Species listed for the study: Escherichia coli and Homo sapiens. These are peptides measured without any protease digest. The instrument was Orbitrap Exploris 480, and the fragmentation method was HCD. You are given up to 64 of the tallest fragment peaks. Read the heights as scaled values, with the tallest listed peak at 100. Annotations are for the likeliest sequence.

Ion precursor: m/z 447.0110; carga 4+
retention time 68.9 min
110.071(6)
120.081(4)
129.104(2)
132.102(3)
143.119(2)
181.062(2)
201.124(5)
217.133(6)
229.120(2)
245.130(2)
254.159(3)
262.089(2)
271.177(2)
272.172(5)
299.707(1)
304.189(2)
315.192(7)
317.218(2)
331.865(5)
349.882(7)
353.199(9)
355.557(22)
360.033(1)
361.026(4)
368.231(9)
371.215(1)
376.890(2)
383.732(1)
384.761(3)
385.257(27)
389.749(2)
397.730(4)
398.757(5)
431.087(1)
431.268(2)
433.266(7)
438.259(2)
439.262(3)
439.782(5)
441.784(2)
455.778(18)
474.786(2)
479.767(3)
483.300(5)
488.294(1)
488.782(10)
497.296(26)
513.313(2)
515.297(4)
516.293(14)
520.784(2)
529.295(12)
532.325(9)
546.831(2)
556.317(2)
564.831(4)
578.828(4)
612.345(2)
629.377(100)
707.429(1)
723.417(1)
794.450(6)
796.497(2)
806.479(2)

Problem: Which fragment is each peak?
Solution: y1 132.102, y3 385.257, y4 532.325, y5 629.377, y5^2+ 315.192, b2 229.120, b4 513.313, b7 796.497, b7^2+ 398.757, b8^2+ 455.778, b8^3+ 304.189, b9^2+ 529.295, b9^3+ 353.199, b10^2+ 578.828, y2-17 271.177, y3-17 368.231, y4-17 515.297, y5-17 612.345, b7-18^2+ 389.749, b9-17^2+ 520.784, a2 201.124, int PF-28 217.133, int PF 245.130, int PR 254.159, imm. F 120.081

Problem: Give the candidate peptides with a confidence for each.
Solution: DLRKLAVNM[+15.9949]VPFPRL - firm, 99%

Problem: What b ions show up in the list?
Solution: b2, b4, b7, b8, b9 and b10.

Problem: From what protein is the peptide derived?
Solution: Tubulin beta-3 chain (TUBB3, Q13509, Homo sapiens), residues 249 to 263 (shared; other genes: 9).